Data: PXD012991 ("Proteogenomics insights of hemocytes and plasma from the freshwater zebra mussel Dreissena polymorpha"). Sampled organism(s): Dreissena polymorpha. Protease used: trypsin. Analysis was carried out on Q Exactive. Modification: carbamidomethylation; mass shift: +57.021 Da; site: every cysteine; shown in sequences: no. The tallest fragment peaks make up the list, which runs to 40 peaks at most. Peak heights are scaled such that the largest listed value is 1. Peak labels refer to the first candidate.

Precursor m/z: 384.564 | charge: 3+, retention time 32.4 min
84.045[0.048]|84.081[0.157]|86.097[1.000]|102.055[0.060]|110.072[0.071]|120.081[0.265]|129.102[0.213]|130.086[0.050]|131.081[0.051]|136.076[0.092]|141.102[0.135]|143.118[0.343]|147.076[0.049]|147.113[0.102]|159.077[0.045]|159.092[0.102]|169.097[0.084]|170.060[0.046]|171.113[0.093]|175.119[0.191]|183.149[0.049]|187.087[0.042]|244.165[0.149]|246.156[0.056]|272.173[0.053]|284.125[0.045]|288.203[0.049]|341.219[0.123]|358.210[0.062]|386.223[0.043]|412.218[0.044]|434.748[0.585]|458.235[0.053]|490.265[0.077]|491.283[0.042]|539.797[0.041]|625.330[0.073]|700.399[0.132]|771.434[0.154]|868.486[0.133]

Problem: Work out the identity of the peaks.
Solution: imm(K-NH3) at 84.081, imm(L/I) at 86.097, y1-H2O at 129.102, y1-NH3 at 130.086, PA-CO internal at 141.102, a2 at 143.118, y1 at 147.113, PA internal at 169.097, b2 at 171.113, y2 at 244.165, PAD internal at 284.125, y3 at 358.210, y7++ at 386.223, PADK internal at 412.218, y8++ at 434.748, PADKVN internal at 625.330, y6 at 700.399, y7 at 771.434, y8 at 868.486

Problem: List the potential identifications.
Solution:
1. LGIPADKVNPK - 99%